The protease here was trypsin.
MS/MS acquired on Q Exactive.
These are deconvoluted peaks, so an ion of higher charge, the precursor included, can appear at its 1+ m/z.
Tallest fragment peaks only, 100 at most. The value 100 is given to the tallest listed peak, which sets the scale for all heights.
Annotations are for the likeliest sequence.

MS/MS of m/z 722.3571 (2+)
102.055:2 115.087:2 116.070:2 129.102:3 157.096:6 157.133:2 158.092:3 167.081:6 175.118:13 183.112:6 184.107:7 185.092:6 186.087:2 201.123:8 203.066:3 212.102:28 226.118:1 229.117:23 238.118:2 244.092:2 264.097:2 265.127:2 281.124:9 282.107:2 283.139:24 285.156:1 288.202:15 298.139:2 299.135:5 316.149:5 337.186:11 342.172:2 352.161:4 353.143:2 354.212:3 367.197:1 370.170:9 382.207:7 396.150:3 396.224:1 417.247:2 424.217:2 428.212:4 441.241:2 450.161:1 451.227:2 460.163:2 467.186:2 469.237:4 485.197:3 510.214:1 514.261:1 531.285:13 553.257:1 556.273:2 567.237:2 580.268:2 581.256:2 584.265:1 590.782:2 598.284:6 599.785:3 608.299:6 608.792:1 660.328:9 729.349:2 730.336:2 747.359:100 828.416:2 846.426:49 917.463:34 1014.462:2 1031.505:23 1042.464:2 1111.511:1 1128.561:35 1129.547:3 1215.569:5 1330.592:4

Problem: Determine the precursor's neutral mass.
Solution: 1442.700 Da = 2 × (m/z − 1.00728).

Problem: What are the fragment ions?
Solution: 175.118 [y1 +R], 288.202 [y2 +L], 417.247 [y3 +E], 531.285 [y4 +N], 660.328 [y5 +E], 747.359 [y6 +S], 846.426 [y7 +V], 917.463 [y8 +A], 1031.505 [y9 +N], 1128.561 [y10 +P], 608.299 [y11++ +S], 229.117 [b2 +ID], 316.149 [b3 +S], 598.284 [b6 +PNA], 158.092 [y1-NH3], 514.261 [y4-NH3], 729.349 [y6-H2O], 730.336 [y6-NH3], 828.416 [y7-H2O], 556.273 [y10-NH3++], 599.785 [y11-NH3++], 298.139 [b3-H2O], 510.214 [b5-NH3], 580.268 [b6-H2O], 581.256 [b6-NH3], 201.123 [a2], 157.096 [int SP-CO], 167.081 [int SP-H2O], 184.107 [int PN-CO], 185.092 [int SP], 186.087 [int NA], 203.066 [int DS], 212.102 [int PN], 244.092 [int EN], 281.124 [int SPN-H2O], 283.139 [int PNA], 285.156 [int NAV], 299.135 [int SPN], 370.170 [int SPNA], 382.207 [int PNAV], 460.163 [int SENE], 469.237 [int PNAVS], 102.055 [imm(E)]

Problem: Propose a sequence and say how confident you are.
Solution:
1. IDSPNAVSENELR: almost certain, 99%

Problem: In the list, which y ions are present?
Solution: y1, y2, y3, y4, y5, y6, y7, y8, y9, y10 and y11.

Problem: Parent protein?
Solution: Small COPII coat GTPase SAR1 (DASC09_042780, A0AAV5QQ84, Saccharomycopsis crataegensis), residues 131 to 143.